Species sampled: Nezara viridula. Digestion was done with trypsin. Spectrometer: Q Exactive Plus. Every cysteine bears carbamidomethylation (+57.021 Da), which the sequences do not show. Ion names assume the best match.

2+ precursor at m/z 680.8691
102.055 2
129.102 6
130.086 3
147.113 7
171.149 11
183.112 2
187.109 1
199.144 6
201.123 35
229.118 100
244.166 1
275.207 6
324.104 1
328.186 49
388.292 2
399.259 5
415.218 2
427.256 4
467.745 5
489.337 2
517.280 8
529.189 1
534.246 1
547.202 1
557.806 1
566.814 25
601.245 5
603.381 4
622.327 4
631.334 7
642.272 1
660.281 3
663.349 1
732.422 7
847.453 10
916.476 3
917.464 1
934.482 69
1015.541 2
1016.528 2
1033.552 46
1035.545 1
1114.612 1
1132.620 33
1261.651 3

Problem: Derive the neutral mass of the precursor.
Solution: 1359.724 Da [(m/z − 1.00728) × 2].

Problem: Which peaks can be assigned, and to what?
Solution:
y1 +K: 147.113
y2 +K: 275.207
y3 +L: 388.292
y4 +T: 489.337
y5 +N: 603.381
y6 +E: 732.422
y7 +D: 847.453
y8 +S: 934.482
y8++: 467.745
y9 +V: 1033.552
y9++: 517.280
y10 +V: 1132.620
y10++: 566.814
y11 +E: 1261.651
y11++: 631.334
b2 +VE: 229.118
b3 +V: 328.186
b4 +V: 427.256
y1-H2O: 129.102
y1-NH3: 130.086
y8-H2O: 916.476
y8-NH3: 917.464
y9-H2O: 1015.541
y9-NH3: 1016.528
y10-H2O: 1114.612
y10-H2O++: 557.806
y11-H2O++: 622.327
a2: 201.123
a4: 399.259
internal VV-CO: 171.149
internal VS: 187.109
internal VV: 199.144
internal EVVS: 415.218
Imm-E: 102.055

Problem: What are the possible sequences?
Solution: VEVVSDENTLKK 99%

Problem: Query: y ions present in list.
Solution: y1, y2, y3, y4, y5, y6, y7, y8, y9, y10 and y11.

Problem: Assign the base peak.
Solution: The identity of the m/z 229.118 peak is b2: the first 2 residues (VE), charge 1+.

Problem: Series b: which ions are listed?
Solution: b2, b3 and b4.

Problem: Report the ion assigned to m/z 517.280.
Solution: At m/z 517.280 the ion is y9++, which denotes the last 9 residues (VSDENTLKK), charge 2+.